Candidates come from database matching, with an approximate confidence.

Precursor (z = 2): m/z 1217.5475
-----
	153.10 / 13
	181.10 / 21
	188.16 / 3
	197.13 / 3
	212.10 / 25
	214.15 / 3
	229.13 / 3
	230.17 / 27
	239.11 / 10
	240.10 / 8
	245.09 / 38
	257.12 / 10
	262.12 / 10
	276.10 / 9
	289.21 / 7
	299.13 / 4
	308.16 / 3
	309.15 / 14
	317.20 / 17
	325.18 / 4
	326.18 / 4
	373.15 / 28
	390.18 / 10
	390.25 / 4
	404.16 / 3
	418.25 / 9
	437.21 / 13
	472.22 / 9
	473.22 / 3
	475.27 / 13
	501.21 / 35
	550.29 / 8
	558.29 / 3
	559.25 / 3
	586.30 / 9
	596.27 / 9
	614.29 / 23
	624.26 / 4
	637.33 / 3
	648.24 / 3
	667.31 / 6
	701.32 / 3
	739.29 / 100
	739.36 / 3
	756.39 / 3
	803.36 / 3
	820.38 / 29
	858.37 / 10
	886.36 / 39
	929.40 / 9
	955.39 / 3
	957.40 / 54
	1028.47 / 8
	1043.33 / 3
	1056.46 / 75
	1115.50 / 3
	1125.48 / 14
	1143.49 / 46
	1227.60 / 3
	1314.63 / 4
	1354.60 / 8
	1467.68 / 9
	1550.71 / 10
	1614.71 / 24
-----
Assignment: [+229.1629]-STGC[+45.9877]DFAVSPNLM[+15.9949]PM[+15.9949]QQIST
Confidence: high
Other candidates: -
Mods: a TMT 6/10/11-plex tag on the N-terminus, methylthio (MMTS) blocking on C4, oxidation on M13 and oxidation on M15 | Formula: C98[13C]4H165N24[15N]O35S4 | Monoisotopic mass: 2433.0887 Da | Mass error: -3.4 ppm | Matched intensity: 82% | Backbone bonds with an ion: 12 of 19 | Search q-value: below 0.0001 | Stretches of unproven order: P10-N11, P14-T20
What each peak is: 739.29 is b5, 1056.46 is b8, 957.40 is b7, 1143.49 is b9, 886.36 is b6, 245.09 is internal-M[+15.9949]P, 501.21 is internal-PM[+15.9949]QQ, 820.38 is y7, 373.15 is internal-PM[+15.9949]Q, 230.17 is whole tag, 212.10 is internal-PN, 1614.71 is b13, 614.29 is internal-PM[+15.9949]QQI, 317.20 is b1, 1125.48 is b9-H2O, 475.27 is b3, 257.12 is internal-QQ, 858.37 is a6, 1550.71 is b13-CH4SO, 596.27 is a4, 418.25 is b2, 1467.68 is b12, 276.10 is internal-M[+15.9949]Q, 929.40 is a7, 472.22 is internal-PNLM[+15.9949], 1028.47 is a8, 1354.60 is b11, 289.21 is a1, 299.13 is internal-SPN, 624.26 is b4, 325.18 is internal-PNL, 390.25 is a2, 1314.63 is y12-CH4SO, 756.39 is y7-CH4SO, 1227.60 is y11-CH4SO, 1115.50 is a9, 803.36 is y7-NH3, 558.29 is y5-H2O, 701.32 is internal-PM[+15.9949]QQIS, 229.13 is internal-QQ-CO, 404.16 is internal-M[+15.9949]QQ

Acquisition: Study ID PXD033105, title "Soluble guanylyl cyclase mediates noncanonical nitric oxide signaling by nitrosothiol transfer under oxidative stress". Species in the dataset: Mus musculus and Rattus norvegicus. The peptides come from proteins digested with trypsin. MS instrument: Q Exactive HF.